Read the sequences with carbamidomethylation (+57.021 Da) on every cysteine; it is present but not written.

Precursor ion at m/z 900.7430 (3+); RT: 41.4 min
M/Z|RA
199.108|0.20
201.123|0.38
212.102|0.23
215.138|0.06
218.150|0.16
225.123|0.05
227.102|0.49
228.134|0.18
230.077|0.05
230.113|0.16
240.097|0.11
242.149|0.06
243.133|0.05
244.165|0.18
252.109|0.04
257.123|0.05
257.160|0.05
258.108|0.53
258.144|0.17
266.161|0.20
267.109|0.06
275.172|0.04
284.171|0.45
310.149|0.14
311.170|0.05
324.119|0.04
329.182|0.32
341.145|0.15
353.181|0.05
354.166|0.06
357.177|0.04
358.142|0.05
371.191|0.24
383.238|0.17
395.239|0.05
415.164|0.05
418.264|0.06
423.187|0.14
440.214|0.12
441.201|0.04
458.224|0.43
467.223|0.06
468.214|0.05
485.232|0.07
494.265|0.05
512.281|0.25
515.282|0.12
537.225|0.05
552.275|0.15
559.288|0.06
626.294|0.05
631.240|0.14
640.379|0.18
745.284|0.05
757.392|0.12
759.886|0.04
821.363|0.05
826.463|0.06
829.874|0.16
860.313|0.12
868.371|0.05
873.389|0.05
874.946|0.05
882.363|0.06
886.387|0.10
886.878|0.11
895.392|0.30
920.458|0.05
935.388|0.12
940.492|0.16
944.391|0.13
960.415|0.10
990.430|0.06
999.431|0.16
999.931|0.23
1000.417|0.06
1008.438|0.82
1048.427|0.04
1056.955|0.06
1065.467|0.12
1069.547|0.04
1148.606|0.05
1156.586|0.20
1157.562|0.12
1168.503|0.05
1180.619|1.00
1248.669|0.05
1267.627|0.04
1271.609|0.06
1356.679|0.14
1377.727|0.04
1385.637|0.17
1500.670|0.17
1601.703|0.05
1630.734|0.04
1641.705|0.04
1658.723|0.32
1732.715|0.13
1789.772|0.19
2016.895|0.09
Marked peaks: 284.171 -> y2 +HK, 383.238 -> y3 +V, 512.281 -> y4 +E, 640.379 -> y5 +K, 826.463 -> y6 +W, 940.492 -> y7 +N, 1069.547 -> y8 +E, 1156.586 -> y9 +S, 1271.609 -> y10 +D, 1385.637 -> y11 +N, 1500.670 -> y12 +D, 1601.703 -> y13 +T, 1658.723 -> y14 +G, 829.874 -> y14 2+, 1789.772 -> y15 +M, 895.392 -> y15 2+, 1008.438 -> y17 2+ +PE, 1065.467 -> y18 2+ +N, 201.123 -> b2 +SL, 329.182 -> b3 +Q, 458.224 -> b4 +E, 266.161 -> y2-H2O, 494.265 -> y4-H2O, 1641.705 -> y14-NH3, 821.363 -> y14-NH3 2+, 886.387 -> y15-H2O 2+, 886.878 -> y15-NH3 2+, 999.431 -> y17-H2O 2+, 999.931 -> y17-NH3 2+, 1056.955 -> y18-NH3 2+, 311.170 -> b3-H2O, 440.214 -> b4-H2O, 441.201 -> b4-NH3, 199.108 -> internal PE-CO, 212.102 -> internal NP, 215.138 -> internal EL-CO, 225.123 -> internal EL-H2O, 227.102 -> internal PE, 228.134 -> internal LN, 230.077 -> internal DN, 230.113 -> internal QE-CO, 240.097 -> internal QE-H2O, 242.149 -> internal LQ, 243.133 -> internal EL, 258.108 -> internal QE, 258.144 -> internal KE, 341.145 -> internal NPE, 353.181 -> internal LQE-H2O, 357.177 -> internal ELN, 358.142 -> internal PEM, 371.191 -> internal LQE, 415.164 -> internal PEMG, 485.232 -> internal QELN, 631.240 -> internal PEMGTD
Match: SLQELNPEMGTDNDSENWKEVHK - 99%
Mods: none | Formula: C113H174N32O43S | Explained intensity: 68%

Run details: Species sampled: Homo sapiens. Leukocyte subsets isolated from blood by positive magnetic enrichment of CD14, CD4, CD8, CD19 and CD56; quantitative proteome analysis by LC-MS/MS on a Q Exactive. Experimental condition: clinical group: rheumatoid arthritis; material: CD4+ T cells; treatment: tocilizumab; time: 4 months; method: LC-MS/MS Q Exactive. Fragmentation technique: HCD.